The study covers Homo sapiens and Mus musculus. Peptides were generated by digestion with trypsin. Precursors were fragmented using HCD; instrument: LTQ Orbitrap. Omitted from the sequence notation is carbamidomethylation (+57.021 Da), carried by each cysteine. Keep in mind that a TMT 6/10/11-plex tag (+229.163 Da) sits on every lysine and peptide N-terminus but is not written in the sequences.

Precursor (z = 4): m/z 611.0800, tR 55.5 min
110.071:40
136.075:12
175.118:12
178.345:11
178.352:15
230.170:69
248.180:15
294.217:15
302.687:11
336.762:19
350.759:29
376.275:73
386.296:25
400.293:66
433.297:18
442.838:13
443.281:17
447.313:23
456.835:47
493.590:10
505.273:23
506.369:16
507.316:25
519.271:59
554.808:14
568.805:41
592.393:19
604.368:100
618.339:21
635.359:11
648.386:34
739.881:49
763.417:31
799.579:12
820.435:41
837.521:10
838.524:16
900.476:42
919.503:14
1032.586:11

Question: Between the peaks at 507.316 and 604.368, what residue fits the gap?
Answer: The gap amounts to 97.052; the matching residue is proline (P) at residue mass 97.053.

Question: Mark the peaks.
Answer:
y1: 376.275
y2: 507.316
y3: 604.368
y3^2: 302.687
b3: 635.359
b4: 763.417
b5: 900.476
b6^2: 519.271
b7^2: 568.805
b8^2: 618.339
b10^2: 739.881
b10^3: 493.590
immonium H: 110.071
immonium Y: 136.075
whole tag: 230.170

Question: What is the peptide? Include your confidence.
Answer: LYEQHHVVQDM(+15.99)LVPMK
Probability: 99%
Alternatives: none close

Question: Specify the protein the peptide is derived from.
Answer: Delta(24)-sterol reductase (DHCR24, Q15392, Homo sapiens), residues 377 to 392; the same sequence is also encoded elsewhere (other genes: 1).

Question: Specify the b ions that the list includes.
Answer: b3, b4, b5, b6, b7, b8 and b10.